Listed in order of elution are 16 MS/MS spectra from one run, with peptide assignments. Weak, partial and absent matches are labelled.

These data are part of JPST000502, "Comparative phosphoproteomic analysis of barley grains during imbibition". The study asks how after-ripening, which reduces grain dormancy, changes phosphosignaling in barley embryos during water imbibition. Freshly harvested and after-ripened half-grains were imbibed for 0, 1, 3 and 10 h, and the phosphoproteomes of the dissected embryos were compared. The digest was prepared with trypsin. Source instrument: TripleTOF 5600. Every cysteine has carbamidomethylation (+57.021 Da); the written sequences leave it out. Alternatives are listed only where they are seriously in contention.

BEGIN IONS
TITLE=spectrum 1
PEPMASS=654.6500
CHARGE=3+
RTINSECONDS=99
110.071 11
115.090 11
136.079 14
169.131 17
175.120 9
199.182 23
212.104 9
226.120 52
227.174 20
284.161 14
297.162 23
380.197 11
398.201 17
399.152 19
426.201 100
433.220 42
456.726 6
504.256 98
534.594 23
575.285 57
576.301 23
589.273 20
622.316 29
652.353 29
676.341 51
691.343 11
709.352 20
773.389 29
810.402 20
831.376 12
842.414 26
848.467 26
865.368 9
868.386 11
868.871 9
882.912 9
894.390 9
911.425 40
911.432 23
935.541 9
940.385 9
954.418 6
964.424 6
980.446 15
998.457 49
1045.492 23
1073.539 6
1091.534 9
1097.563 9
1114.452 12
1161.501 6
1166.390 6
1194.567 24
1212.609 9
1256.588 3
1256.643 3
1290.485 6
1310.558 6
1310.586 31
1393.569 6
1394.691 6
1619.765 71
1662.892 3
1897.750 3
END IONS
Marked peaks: {"175.120": "y1+", "199.182": "a2+", "227.174": "b2+", "284.161": "internal-PVS", "426.201": "internal-PQAE", "433.220": "y4+", "504.256": "y5+", "575.285": "y6+", "622.316": "internal-PQAEPV", "676.341": "y7+", "773.389": "y8+", "842.414": "y9-H3PO4+", "868.386": "y17++", "940.385": "y9+", "1114.452": "y11+", "1212.609": "y13-H3PO4+", "1310.586": "y13+"}
Peptide call: ILPQAEPVSSS(ph)PTAASGNR, probability 0.95
Mods: phosphorylation on S11
Backbone bonds with an ion: 10 of 18

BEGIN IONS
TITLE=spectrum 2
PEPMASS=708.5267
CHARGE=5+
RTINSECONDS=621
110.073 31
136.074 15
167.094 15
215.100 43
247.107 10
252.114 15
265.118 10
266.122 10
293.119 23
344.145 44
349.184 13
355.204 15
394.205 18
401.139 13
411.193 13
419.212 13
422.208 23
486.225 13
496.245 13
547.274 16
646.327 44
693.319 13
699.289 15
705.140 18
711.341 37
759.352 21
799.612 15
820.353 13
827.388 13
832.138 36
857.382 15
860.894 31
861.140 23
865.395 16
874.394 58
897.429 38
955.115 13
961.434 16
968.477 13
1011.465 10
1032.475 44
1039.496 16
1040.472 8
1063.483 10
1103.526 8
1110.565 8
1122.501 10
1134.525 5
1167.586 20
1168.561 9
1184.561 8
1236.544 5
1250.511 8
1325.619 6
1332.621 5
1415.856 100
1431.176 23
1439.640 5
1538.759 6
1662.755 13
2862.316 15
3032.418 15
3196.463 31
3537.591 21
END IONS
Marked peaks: {"110.073": "imm(H)", "136.074": "imm(Y)", "215.100": "b2+", "344.145": "b3+", "411.193": "y12+++", "419.212": "y3+", "547.274": "y4+", "646.327": "y5-CH4SO+", "857.382": "b8-NH3+", "865.395": "y28+++", "874.394": "b8+", "897.429": "y8-CH4SO+", "961.434": "y8+", "968.477": "y9-CH4SO+", "1011.465": "y33+++", "1032.475": "y9+", "1103.526": "y10+", "1122.501": "y24++", "1332.621": "y13+", "1431.176": "y31++", "1662.755": "y35++", "3032.418": "y33+"}
Peptide call: VDEYGNPVAGHGVGTGMGTHGGVGTGAAAGGHYQPM(ox)R, probability 0.90
Mods: oxidation on M36
Backbone bonds with an ion: 14 of 36

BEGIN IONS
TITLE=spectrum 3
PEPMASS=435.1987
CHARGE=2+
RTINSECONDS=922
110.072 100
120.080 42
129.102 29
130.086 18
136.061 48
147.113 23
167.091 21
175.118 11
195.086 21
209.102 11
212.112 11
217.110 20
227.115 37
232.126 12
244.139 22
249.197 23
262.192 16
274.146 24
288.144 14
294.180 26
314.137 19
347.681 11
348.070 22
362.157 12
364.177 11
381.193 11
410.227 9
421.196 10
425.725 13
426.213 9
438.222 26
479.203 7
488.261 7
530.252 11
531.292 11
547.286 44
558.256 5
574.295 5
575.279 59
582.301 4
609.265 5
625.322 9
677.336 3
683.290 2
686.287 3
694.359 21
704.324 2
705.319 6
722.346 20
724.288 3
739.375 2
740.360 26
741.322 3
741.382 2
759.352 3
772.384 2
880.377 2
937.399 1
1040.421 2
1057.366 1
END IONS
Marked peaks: nothing assigned
Peptide call: unassigned

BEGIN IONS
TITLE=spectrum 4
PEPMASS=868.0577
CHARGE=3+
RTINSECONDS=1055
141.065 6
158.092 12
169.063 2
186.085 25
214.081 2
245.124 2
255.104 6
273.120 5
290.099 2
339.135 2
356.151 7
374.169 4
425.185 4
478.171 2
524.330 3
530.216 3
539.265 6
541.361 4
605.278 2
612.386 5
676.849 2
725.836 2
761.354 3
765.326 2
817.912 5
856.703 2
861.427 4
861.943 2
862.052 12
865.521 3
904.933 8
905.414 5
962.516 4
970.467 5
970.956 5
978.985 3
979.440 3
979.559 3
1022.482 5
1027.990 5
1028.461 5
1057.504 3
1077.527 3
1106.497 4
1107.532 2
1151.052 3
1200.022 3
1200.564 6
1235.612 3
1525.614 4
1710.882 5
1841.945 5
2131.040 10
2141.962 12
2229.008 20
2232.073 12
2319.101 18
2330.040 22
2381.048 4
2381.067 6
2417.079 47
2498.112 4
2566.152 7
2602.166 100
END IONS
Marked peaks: {"158.092": "a2+", "169.063": "b2-NH3+", "186.085": "b2+", "245.124": "a3+", "273.120": "b3+", "290.099": "internal-SSD", "356.151": "b4-H2O+", "374.169": "b4+", "524.330": "y4-NH3+", "530.216": "b6-H2O+", "539.265": "y9++", "541.361": "y4+", "612.386": "y5+", "676.849": "y13-H3PO4++", "725.836": "y13++", "761.354": "y14++", "817.912": "y15++", "861.427": "y16++", "862.052": "precursor-H2O+++", "904.933": "y17++", "970.467": "y18++", "978.985": "y19-H3PO4++", "979.559": "y9-H3PO4+", "1022.482": "y20-H3PO4++", "1027.990": "y19++", "1077.527": "y9+", "1106.497": "y21-NH3++", "1200.022": "y23-H2O++", "1235.612": "y11+", "1525.614": "b16+", "1710.882": "y17-H3PO4+", "1841.945": "y18-H3PO4+", "2131.040": "y21-H3PO4+", "2141.962": "y20+", "2229.008": "y21+", "2232.073": "y22-H3PO4+", "2319.101": "y23-H3PO4+", "2330.040": "y22+", "2417.079": "y23+", "2602.166": "precursor+"}
Peptide call: NASTSSDMSSLASQGTPSNS(ph)APLRR, probability 0.50; alternatively NASTSSDMSSLASQGTPS(ph)NSAPLRR, probability 0.45
The peaks do not settle the modification site.

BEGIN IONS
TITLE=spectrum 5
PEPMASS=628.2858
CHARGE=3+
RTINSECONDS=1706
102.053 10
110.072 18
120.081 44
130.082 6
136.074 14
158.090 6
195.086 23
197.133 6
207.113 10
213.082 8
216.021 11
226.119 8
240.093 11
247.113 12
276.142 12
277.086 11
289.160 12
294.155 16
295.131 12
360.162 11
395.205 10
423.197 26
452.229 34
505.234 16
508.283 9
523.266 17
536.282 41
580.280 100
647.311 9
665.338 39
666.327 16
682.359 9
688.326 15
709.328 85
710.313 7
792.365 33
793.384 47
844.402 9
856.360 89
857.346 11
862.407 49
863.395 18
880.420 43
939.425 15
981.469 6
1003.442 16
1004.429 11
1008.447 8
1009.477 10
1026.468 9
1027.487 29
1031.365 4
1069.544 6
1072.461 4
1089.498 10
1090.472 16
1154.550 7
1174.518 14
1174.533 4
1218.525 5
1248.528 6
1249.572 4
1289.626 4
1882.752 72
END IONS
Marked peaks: {"110.072": "imm(H)", "120.081": "imm(F)", "136.074": "imm(Y)", "158.090": "y1-NH3+", "195.086": "b2+", "276.142": "b3-H2O+", "277.086": "internal-M(ox)E", "289.160": "y2+", "294.155": "b3+", "395.205": "a4+", "423.197": "b4+", "452.229": "y3+", "505.234": "b9-H2O++", "523.266": "y4+", "536.282": "b5+", "580.280": "y5+", "647.311": "b6-H2O+", "665.338": "b6+", "709.328": "y6+", "792.365": "y7-CH4SO+", "793.384": "b7+", "856.360": "y7+", "862.407": "b8-H2O+", "863.395": "b8-NH3+", "880.420": "b8+", "1003.442": "y8+", "1009.477": "b9-H2O+", "1026.468": "y9-CH4SO+", "1027.487": "b9+", "1072.461": "y9-H2O+", "1090.472": "y9+", "1174.518": "b10+", "1218.525": "y10+"}
Peptide call: HGVELEQSFM(ox)EGAYNR, probability 0.99
Mods: oxidation on M10
Backbone bonds with an ion: 13 of 15

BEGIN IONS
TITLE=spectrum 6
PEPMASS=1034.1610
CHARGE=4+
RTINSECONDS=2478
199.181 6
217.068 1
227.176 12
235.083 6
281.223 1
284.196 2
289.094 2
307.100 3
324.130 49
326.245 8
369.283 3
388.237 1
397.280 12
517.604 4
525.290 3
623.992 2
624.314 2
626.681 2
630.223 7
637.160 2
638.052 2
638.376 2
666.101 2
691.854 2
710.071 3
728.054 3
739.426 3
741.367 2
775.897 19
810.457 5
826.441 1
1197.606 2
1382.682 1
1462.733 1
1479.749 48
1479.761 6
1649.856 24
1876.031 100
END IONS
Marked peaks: nothing assigned
Peptide call: unknown

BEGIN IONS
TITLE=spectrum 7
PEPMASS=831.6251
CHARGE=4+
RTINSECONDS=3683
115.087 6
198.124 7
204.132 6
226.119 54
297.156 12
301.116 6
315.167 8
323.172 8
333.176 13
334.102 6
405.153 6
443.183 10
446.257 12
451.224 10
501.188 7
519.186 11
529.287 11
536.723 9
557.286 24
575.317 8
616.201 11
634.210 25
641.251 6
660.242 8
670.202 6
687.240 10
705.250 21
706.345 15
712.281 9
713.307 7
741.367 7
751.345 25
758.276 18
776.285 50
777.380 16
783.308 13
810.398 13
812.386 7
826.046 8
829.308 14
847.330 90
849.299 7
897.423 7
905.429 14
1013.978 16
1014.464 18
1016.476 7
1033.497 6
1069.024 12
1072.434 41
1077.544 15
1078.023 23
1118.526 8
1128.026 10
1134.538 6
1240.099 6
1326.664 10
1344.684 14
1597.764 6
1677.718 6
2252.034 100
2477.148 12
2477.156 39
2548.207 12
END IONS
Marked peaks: {"198.124": "internal-PQ-CO", "204.132": "y2+", "226.119": "internal-PQ", "297.156": "internal-APQ", "301.116": "internal-DGQ", "315.167": "y3-H2O+", "323.172": "internal-PQP", "333.176": "y3+", "334.102": "b3+", "446.257": "y4+", "519.186": "b5+", "557.286": "y5-H2O+", "616.201": "b6-H2O+", "634.210": "b6+", "641.251": "b7-CH4SO+", "687.240": "b7-H2O+", "705.250": "b7+", "706.345": "y6+", "751.345": "y21+++", "758.276": "b8-H2O+", "776.285": "b8+", "777.380": "y7+", "829.308": "b9-H2O+", "847.330": "b9+", "897.423": "y26+++", "905.429": "y8+", "1013.978": "y18++", "1016.476": "y9-NH3+", "1033.497": "y9+", "1072.434": "b11+", "1077.544": "y21-H3PO4++", "1134.538": "y10+", "1326.664": "y12-H2O+", "1344.684": "y12+", "1597.764": "y15-H3PO4+", "2252.034": "y21+", "2477.156": "y23+", "2548.207": "y24+"}
Peptide call: AM(ox)DGQDAAAPQPGAPPHPSS(ph)PLTQQAMELEGK, probability 0.75; alternatively AM(ox)DGQDAAAPQPGAPPHPS(ph)SPLTQQAMELEGK, probability 0.20
The peaks do not settle the modification site.

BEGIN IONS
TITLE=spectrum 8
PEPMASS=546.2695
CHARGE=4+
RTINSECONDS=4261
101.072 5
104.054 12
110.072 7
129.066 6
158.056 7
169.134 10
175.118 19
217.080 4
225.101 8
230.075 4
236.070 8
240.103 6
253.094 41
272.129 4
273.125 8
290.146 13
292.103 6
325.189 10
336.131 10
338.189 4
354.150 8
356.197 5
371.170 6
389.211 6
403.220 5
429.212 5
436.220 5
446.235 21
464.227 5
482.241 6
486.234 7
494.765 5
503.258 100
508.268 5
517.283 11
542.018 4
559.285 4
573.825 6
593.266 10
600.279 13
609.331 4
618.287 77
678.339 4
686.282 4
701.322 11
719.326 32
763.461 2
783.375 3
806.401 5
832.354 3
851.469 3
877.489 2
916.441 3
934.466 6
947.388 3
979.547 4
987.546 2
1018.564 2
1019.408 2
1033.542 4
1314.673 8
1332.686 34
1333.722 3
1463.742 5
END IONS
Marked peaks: {"101.072": "imm(Q)", "104.054": "imm(M)", "110.072": "imm(H)", "175.118": "y1+", "225.101": "a2+", "253.094": "b2+", "290.146": "y2+", "325.189": "internal-PVQ", "336.131": "b3-H2O+", "389.211": "y3+", "429.212": "y4-NH3+", "446.235": "y4+", "464.227": "b4-H2O+", "482.241": "b4+", "486.234": "y5-NH3+", "503.258": "y5+", "508.268": "b9-H2O++", "517.283": "b9++", "573.825": "b10++", "600.279": "y6-NH3+", "609.331": "b11++", "701.322": "y7-NH3+", "806.401": "b7+", "832.354": "y8-NH3+", "934.466": "b8+", "947.388": "y9-NH3+", "1033.542": "b9+", "1314.673": "b12-H2O+", "1332.686": "b12+", "1463.742": "b13+"}
Peptide call: DHTKPVQQVLADMTNGGVDR as its M+1 isotope, probability 0.90
Mods: none
Backbone bonds with an ion: 14 of 19

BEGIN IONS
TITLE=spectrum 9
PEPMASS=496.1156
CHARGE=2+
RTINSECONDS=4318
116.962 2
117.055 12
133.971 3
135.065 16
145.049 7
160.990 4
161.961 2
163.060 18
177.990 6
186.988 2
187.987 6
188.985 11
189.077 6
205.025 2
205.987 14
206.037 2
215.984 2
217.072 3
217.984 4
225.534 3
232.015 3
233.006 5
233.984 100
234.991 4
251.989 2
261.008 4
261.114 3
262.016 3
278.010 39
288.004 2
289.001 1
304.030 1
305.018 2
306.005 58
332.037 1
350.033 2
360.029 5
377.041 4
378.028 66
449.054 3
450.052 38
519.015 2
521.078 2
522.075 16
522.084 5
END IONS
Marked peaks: nothing assigned
Peptide call: no peptide assigned

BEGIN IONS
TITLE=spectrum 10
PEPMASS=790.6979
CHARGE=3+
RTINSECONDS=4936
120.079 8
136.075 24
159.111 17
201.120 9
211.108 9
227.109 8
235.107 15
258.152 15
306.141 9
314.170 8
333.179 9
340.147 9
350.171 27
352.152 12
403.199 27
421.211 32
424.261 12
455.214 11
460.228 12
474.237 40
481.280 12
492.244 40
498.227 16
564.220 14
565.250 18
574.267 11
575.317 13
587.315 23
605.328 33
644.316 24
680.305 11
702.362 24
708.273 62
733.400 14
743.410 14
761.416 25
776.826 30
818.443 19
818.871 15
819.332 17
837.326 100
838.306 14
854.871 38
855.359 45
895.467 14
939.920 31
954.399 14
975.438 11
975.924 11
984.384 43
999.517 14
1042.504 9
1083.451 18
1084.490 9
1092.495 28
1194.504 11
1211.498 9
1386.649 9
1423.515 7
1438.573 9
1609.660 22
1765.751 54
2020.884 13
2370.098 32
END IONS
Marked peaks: nothing assigned
Peptide call: none found

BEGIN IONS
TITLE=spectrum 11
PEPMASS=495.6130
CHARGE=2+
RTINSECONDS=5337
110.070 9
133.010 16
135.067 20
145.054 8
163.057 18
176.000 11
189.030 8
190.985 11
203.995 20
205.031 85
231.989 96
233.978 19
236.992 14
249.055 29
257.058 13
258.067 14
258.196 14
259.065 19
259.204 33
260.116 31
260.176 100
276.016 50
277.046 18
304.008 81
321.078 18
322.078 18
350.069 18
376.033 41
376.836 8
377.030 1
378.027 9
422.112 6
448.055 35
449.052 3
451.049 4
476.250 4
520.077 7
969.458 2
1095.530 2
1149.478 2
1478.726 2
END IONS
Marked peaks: nothing assigned
Peptide call: unassigned

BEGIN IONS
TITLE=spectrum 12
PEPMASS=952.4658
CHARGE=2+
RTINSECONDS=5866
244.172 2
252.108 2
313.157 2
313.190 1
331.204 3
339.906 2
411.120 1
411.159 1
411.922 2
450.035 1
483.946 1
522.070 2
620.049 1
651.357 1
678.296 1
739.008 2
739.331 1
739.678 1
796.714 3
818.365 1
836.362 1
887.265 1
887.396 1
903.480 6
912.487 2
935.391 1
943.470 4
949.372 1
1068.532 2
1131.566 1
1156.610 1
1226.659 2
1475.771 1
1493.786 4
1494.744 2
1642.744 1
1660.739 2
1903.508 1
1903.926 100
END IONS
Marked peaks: {"313.157": "b3-H3PO4+", "313.190": "y3-H2O+", "651.357": "b7-H3PO4+", "678.296": "b6+", "818.365": "b8-H2O+", "836.362": "b8+", "903.480": "precursor-H3PO4++", "943.470": "precursor-H2O++", "1131.566": "b11+", "1226.659": "y13+", "1475.771": "b16-H3PO4+", "1493.786": "y16+", "1642.744": "b17-H2O+", "1660.739": "b17+", "1903.926": "precursor+"}
Peptide call: SRS(ph)PVAASPVVNGEAASPK, probability 0.55; alternatively S(ph)RSPVAASPVVNGEAASPK, probability 0.35
The peaks do not settle the modification site.

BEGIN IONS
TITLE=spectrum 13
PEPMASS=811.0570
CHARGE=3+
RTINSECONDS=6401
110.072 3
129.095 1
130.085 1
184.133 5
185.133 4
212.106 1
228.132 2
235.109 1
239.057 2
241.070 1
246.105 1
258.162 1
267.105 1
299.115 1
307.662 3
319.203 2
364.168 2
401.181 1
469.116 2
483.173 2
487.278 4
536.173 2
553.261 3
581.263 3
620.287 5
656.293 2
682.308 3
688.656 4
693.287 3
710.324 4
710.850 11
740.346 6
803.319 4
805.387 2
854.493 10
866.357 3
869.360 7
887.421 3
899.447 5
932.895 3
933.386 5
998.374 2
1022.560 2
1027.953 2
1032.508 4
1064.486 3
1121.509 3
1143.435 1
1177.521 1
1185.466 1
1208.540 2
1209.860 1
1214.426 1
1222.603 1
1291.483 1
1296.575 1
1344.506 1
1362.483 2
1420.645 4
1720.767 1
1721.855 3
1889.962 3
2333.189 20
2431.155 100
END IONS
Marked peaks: {"110.072": "imm(H)", "130.085": "y1-NH3+", "228.132": "b2+", "319.203": "y3+", "487.278": "y5+", "581.263": "b5+", "693.287": "b6-NH3+", "710.324": "b6+", "710.850": "y13++", "740.346": "b14-H3PO4++", "805.387": "precursor-NH3+++", "854.493": "y8+", "1022.560": "y10-H3PO4+", "1721.855": "y16+", "1889.962": "y18-H3PO4+", "2431.155": "precursor+"}
Peptide call: LNTDHEGPFGSRVS(ph)PNRPATAK, probability 0.85; alternatively LNTDHEGPFGS(ph)RVSPNRPATAK, probability 0.05
The peaks do not settle the modification site.
Mods: phosphorylation on S14
Backbone bonds with an ion: 7 of 21

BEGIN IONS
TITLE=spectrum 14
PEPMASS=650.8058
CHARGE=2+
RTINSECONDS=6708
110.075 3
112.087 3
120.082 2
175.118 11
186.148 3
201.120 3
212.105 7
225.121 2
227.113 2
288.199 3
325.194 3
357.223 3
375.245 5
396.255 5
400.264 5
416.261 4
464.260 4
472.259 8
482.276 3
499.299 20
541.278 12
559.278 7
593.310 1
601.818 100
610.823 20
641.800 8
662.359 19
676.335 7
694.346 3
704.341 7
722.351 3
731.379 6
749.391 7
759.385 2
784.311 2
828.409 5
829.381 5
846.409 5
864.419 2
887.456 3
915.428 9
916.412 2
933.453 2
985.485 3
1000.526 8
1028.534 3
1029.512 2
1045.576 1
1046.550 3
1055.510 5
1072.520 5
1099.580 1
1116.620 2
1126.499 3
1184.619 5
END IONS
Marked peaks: {"112.087": "imm(R-NH3)", "175.118": "y1+", "201.120": "b2+", "288.199": "y2+", "357.223": "b3+", "472.259": "b4+", "482.276": "y4-NH3+", "499.299": "y4+", "541.278": "b5-H3PO4+", "601.818": "precursor-H3PO4++", "641.800": "precursor-H2O++", "662.359": "y5+", "704.341": "b6-H3PO4+", "731.379": "y6-H3PO4+", "784.311": "b6-H2O+", "846.409": "y7-H3PO4+", "915.428": "b8-H3PO4+", "1028.534": "b9-H3PO4+", "1126.499": "b9+"}
Peptide call: ISRDS(ph)YPNLR, probability 0.90; alternatively IS(ph)RDSYPNLR, probability 0.10
The peaks do not settle the modification site.
Mods: phosphorylation on S5
Backbone bonds with an ion: 7 of 9

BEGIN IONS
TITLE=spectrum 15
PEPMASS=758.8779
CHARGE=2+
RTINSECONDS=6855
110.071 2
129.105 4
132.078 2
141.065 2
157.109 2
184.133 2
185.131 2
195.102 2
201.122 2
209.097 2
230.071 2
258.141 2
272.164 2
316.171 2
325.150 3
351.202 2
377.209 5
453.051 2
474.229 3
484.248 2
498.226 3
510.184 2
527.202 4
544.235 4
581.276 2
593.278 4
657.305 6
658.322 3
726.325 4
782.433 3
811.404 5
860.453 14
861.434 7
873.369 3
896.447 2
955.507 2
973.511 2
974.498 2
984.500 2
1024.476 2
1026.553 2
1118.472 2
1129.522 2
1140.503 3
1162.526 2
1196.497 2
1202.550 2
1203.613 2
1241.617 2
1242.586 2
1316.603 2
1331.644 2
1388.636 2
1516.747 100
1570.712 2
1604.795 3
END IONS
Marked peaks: nothing assigned
Peptide call: no peptide assigned

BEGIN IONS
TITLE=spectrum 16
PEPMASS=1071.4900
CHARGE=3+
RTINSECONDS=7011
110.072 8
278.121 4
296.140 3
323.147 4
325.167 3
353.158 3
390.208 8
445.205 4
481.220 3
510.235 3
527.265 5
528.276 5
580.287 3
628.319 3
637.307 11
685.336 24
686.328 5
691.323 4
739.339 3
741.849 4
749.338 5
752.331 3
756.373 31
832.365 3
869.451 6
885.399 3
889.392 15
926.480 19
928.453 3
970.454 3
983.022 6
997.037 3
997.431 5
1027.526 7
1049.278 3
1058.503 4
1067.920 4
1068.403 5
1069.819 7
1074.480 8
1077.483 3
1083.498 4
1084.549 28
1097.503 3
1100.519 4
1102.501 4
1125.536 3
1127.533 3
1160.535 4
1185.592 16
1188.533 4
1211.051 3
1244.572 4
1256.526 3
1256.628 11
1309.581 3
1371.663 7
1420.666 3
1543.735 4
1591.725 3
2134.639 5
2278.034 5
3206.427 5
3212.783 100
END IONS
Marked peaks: nothing assigned
Peptide call: unidentified